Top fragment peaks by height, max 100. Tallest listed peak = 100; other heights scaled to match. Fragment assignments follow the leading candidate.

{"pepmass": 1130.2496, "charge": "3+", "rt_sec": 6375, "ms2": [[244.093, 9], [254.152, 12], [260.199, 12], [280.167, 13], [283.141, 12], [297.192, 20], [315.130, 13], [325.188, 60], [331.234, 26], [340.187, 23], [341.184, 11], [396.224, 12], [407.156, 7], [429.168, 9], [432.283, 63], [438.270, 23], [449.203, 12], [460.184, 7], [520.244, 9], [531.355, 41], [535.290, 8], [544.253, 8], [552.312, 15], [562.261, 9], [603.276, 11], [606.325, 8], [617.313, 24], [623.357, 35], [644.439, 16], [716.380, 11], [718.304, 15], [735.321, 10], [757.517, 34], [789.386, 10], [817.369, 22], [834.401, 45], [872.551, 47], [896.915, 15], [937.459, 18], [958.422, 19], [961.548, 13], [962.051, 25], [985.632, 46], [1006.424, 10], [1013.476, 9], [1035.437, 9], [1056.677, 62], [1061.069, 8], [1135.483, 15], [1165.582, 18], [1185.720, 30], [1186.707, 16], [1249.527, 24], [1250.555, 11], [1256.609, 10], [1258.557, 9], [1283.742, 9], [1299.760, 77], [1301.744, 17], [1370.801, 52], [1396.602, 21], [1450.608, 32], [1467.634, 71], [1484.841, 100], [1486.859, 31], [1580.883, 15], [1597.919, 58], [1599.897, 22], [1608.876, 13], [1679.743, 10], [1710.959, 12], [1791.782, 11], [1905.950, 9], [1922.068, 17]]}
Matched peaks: int NE 244.093 | y2 260.199 | int APN 283.141 | int ANE 315.130 | int PNI 325.188 | y3 331.234 | int APNI 396.224 | y4 432.283 | int PNIL 438.270 | b4 449.203 | b5 520.244 | y5 531.355 | int PNILN 552.312 | b6-H2O 603.276 | int PNILNA 623.357 | y6 644.439 | b7-NH3 718.304 | b7 735.321 | y7 757.517 | b8-NH3 817.369 | b8 834.401 | y8 872.551 | y18++ 961.548 | y18++ isotope 962.051 | y9 985.632 | y10 1056.677 | b11 1135.483 | y11 1185.720 | b13 1249.527 | y12 1299.760 | y13 1370.801 | b14 1396.602 | b15-NH3 1450.608 | b15 1467.634 | y14 1484.841 | y15-NH3 1580.883 | y15 1597.919 | y18 1922.068
Plausible peptides:
1) YGIDATNVGDEGGFAPNILNANEALDLLVTAIK (almost certain, 99%)
Mods: none
Theoretical neutral mass: 3387.7198 Da
Mass error: +2.1 ppm
Explained intensity: 72%
Protein match: Enolase (ENO, Q8IJN7)
Position in protein: 208-240
Organism: Plasmodium falciparum
Neutral mass: 3387.727 Da

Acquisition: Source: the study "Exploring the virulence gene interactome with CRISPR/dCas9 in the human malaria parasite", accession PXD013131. Derived from Plasmodium falciparum 3D7. Proteolysis: trypsin. The spectra come from Q Exactive HF-X, and fragmentation was by HCD.